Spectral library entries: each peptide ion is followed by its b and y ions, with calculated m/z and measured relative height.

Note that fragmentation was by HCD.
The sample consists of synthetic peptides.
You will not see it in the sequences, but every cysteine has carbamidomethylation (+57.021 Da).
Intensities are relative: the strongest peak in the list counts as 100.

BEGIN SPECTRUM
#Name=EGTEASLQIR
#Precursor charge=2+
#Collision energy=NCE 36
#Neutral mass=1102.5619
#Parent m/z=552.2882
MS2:
  175.119  23 <y1>
  187.071  11 <b2>
  288.119  5 <b3>
  288.203  16 <y2>
  416.262  26 <y3>
  529.346  30 <y4>
  616.378  100 <y5>
  687.415  99 <y6>
  816.457  34 <y7>
  917.505  8 <y8>
  974.527  5 <y9>
END SPECTRUM

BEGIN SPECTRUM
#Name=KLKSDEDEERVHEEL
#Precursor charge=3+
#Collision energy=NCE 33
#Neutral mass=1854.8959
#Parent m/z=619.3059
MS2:
  132.102  48 <y1>
  242.186  42 <b2>
  261.145  9 <y2>
  370.281  12 <b3>
  390.187  6 <y3>
  391.711  3 <y6²⁺>
  408.709  3 <b7²⁺>
  456.233  15 <y7²⁺>
  520.754  18 <y8²⁺>
  527.246  36 <y4>
  572.340  9 <b5>
  578.267  6 <y9²⁺>
  615.802  24 <b10²⁺>
  626.314  6 <y5>
  642.789  9 <y10²⁺>
  665.336  33 <b11²⁺>
  700.302  6 <y11²⁺>
  733.865  94 <b12²⁺>
  743.818  42 <y12²⁺>
  782.416  9 <y6>
  798.387  48 <b13²⁺>
  807.866  100 <y13²⁺>
  816.410  12 <b7>
  862.908  21 <b14²⁺>
  864.408  45 <y14²⁺>
  911.458  9 <y7>
  945.452  6 <b8>
  1040.501  6 <y8>
  1155.528  3 <y9>
  1486.629  3 <y12>
END SPECTRUM

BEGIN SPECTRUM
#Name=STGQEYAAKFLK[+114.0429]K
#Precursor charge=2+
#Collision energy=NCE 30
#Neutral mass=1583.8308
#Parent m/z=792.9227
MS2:
  147.113  23 <y1>
  189.087  31 <b2>
  374.167  24 <b4>
  389.251  66 <y2>
  502.335  22 <y3>
  503.210  21 <b5>
  541.821  10 <y8²⁺>
  606.343  15 <y9²⁺>
  649.403  43 <y4>
  666.273  10 <b6>
  670.372  16 <y10²⁺>
  698.883  100 <y11²⁺>
  719.870  19 <b12²⁺>
  737.310  13 <b7>
  749.407  28 <y12²⁺>
  777.498  42 <y5>
  808.347  10 <b8>
  848.535  67 <y6>
  919.572  78 <y7>
  1082.636  78 <y8>
  1083.510  15 <b10>
  1196.595  17 <b11>
  1211.678  48 <y9>
  1396.758  10 <y11>
  1438.733  9 <b12>
END SPECTRUM

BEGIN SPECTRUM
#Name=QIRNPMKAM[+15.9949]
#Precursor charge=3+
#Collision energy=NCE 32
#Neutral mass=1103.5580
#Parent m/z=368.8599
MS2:
  166.053  94 <y1>
  237.090  80 <y2>
  297.143  62 <y5²⁺>
  365.185  100 <y3>
  398.251  40 <b3>
  470.263  10 <b8²⁺>
  488.757  12 <y8²⁺>
  496.226  70 <y4>
  512.294  40 <b4>
  593.279  32 <y5>
  740.387  18 <b6>
END SPECTRUM

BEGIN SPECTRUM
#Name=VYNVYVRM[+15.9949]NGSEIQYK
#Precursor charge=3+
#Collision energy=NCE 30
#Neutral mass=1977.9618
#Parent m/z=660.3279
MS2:
  147.113  37 <y1>
  263.139  27 <b2>
  310.176  15 <y2>
  377.182  28 <b3>
  438.235  6 <y3>
  476.250  6 <b4>
  551.319  3 <y4>
  621.301  10 <y10²⁺>
  670.835  19 <y11²⁺>
  680.361  3 <y5>
  752.367  69 <y12²⁺>
  767.393  2 <y6>
  801.901  32 <y13²⁺>
  858.922  100 <y14²⁺>
  940.454  29 <y15²⁺>
END SPECTRUM

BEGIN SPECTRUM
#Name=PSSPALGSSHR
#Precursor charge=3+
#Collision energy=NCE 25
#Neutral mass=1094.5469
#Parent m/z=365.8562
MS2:
  156.593  2 <y2²⁺>
  175.119  8 <y1>
  185.092  9 <b2>
  200.109  4 <y3²⁺>
  243.625  11 <y4²⁺>
  272.135  23 <y5²⁺>
  312.178  7 <y2>
  328.677  9 <y6²⁺>
  364.196  2 <y7²⁺>
  369.177  5 <b4>
  399.210  17 <y3>
  412.722  33 <y8²⁺>
  440.214  69 <b5>
  456.238  9 <y9²⁺>
  486.242  24 <y4>
  499.754  7 <y10²⁺>
  543.263  100 <y5>
  553.298  2 <b6>
  610.320  2 <b7>
  656.347  16 <y6>
  727.385  6 <y7>
  824.437  3 <y8>
END SPECTRUM

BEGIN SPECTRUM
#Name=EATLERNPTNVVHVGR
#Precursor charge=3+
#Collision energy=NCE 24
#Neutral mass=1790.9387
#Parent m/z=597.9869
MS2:
  468.268  100 <y4>
  563.778  25 <b10²⁺>
  567.336  75 <y5>
  613.312  50 <b11²⁺>
  666.405  25 <y6>
  689.371  75 <y12²⁺>
  745.913  50 <y13²⁺>
  780.448  50 <y7>
  796.437  100 <y14²⁺>
END SPECTRUM

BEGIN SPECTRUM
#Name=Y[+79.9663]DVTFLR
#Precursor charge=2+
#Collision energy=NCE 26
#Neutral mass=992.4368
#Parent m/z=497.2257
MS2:
  175.119  20 <y1>
  288.203  22 <y2>
  318.197  1 <y5²⁺>
  359.064  28 <b2>
  435.271  50 <y3>
  458.132  6 <b3>
  536.319  100 <y4>
  559.180  9 <b4>
  635.388  45 <y5>
  706.248  1 <b5>
  750.414  15 <y6>
END SPECTRUM

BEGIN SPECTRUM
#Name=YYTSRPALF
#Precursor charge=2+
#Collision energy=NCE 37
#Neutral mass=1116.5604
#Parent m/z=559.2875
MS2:
  166.086  13 <y1>
  279.170  4 <y2>
  327.134  6 <b2>
  428.182  1 <b3>
  447.260  8 <y4>
  603.361  3 <y5>
  671.315  4 <b5>
  690.393  19 <y6>
  791.441  100 <y7>
  839.405  7 <b7>
  952.489  3 <b8>
  954.504  26 <y8>
END SPECTRUM

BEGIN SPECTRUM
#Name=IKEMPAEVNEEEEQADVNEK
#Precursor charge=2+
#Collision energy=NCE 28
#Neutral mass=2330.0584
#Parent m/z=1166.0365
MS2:
  242.186  41 <b2>
  276.155  14 <y2>
  371.229  61 <b3>
  390.198  94 <y3>
  489.267  76 <y4>
  502.269  100 <b4>
  604.294  49 <y5>
  675.331  53 <y6>
  799.402  20 <b7>
  803.389  49 <y7>
  898.470  71 <b8>
  915.405  96 <y16²⁺>
  921.907  12 <b16²⁺>
  932.432  16 <y8>
  980.926  53 <y17²⁺>
  1012.513  14 <b9>
  1045.447  16 <y18²⁺>
  1061.475  16 <y9>
  1092.984  20 <b19²⁺>
  1109.494  20 <y19²⁺>
  1141.556  16 <b10>
  1190.517  31 <y10>
  1319.560  12 <y11>
  1433.603  61 <y12>
  1829.804  18 <y16>
END SPECTRUM

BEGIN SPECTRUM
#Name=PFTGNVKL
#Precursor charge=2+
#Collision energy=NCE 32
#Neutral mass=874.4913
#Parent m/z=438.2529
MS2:
  132.102  37 <y1>
  245.128  72 <b2>
  260.197  100 <y2>
  346.176  28 <b3>
  359.265  18 <y3>
  372.706  8 <b7²⁺>
  403.198  12 <b4>
  517.241  55 <b5>
  530.330  22 <y5>
  616.309  31 <b6>
  631.377  82 <y6>
  744.404  6 <b7>
  778.446  60 <y7>
END SPECTRUM

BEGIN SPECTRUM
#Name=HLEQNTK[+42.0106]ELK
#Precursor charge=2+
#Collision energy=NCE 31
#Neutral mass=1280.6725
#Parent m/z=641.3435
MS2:
  147.113  21 <y1>
  251.150  88 <b2>
  260.197  24 <y2>
  380.193  9 <b3>
  389.239  6 <y3>
  447.227  1 <b7²⁺>
  508.251  6 <b4>
  511.749  4 <b8²⁺>
  559.345  10 <y4>
  622.294  5 <b5>
  660.393  8 <y5>
  723.342  9 <b6>
  774.436  13 <y6>
  893.448  12 <b7>
  902.494  20 <y7>
  1022.490  32 <b8>
  1031.537  100 <y8>
  1135.574  11 <b9>
  1144.621  50 <y9>
END SPECTRUM

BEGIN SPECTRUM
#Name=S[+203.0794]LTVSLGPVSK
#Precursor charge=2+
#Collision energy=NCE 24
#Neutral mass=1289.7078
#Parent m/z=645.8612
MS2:
  147.113  3 <y1>
  234.145  18 <y2>
  404.203  8 <b2>
  430.266  30 <y4>
  444.263  37 <y9²⁺>
  487.287  82 <y5>
  505.250  3 <b3>
  600.372  27 <y6>
  687.404  97 <y7>
  786.472  54 <y8>
  887.520  100 <y9>
END SPECTRUM